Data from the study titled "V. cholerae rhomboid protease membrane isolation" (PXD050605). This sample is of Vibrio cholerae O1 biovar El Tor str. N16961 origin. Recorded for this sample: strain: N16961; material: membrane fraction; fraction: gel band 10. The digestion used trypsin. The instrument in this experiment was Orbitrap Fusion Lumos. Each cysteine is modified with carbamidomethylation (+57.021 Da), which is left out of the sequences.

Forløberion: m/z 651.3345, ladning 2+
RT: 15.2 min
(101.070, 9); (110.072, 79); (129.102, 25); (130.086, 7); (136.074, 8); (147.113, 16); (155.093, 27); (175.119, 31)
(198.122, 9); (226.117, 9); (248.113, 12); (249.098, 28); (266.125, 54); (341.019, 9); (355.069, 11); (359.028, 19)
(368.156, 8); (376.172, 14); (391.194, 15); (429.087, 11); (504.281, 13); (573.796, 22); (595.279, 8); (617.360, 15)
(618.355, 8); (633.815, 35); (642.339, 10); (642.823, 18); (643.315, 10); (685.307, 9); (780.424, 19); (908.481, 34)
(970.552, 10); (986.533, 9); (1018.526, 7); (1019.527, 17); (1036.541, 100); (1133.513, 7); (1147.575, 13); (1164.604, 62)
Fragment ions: y1 at 175.119, y3 at 391.194, y4 at 504.281, y5 at 617.360, y6 at 780.424, y7 at 908.481, y8 at 1036.541, y9 at 1164.604, b2 at 266.125, b5 at 685.307, y8-H2O at 1018.526, y8-NH3 at 1019.527, y9-NH3 at 1147.575, y9-H2O²⁺ at 573.796, b2-H2O at 248.113, b2-NH3 at 249.098, b3-H2O at 376.172, precursor-NH3²⁺ at 642.823, Q immonium at 101.070, H immonium at 110.072, Y immonium at 136.074
Peptide: HQQQYLLSER (near certain, 99%)
Mods: none; Molecular formula: C56H88N18O18; Cleavages seen: 8 of 9; Species: Vibrio cholerae; Residues the ladder does not order: S8-E9